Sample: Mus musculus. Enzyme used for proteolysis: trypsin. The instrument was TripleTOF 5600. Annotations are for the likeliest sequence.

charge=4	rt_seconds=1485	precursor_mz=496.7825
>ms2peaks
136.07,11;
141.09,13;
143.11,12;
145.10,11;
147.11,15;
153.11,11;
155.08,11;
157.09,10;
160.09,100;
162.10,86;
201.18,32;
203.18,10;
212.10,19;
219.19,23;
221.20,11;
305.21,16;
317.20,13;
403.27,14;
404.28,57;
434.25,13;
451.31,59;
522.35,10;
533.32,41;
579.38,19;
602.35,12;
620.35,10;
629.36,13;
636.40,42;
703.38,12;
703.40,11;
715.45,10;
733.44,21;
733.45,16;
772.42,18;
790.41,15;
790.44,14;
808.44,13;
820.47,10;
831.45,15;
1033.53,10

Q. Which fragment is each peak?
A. 451.31 = y1, 522.35 = y2, 579.38 = y3, 636.40 = y4, 733.45 = y5, 820.47 = y6, 404.28 = b1, 533.32 = b2, 620.35 = b3, 808.44 = b5, 602.35 = b3-H2O, 703.40 = b4-H2O, 790.41 = b5-H2O, 1033.53 = b8-H2O

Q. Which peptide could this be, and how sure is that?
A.
- (+304.21)-VESTSVGSISPGGAK(+304.21) 0.99

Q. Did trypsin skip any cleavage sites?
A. None were missed.